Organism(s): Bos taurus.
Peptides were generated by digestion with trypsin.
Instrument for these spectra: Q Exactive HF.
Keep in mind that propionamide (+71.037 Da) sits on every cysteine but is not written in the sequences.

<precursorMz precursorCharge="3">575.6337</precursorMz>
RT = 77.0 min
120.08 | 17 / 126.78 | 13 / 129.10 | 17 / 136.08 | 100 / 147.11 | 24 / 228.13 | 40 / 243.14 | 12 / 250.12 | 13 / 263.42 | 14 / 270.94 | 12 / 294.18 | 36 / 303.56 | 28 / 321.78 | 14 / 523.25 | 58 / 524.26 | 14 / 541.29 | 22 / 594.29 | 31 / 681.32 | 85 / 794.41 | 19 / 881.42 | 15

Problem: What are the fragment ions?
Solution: 120.08 -> immonium F, 129.10 -> y1-H2O+, 136.08 -> immonium Y, 147.11 -> y1+, 228.13 -> b2+, 243.14 -> internal LE, 294.18 -> y2+, 523.25 -> y5+, 524.26 -> b5-NH3+, 541.29 -> b5+, 594.29 -> y6+, 681.32 -> y7+, 794.41 -> y8+

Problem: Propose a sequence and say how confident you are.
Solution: LNLEAINYLSAGGDFK - almost certain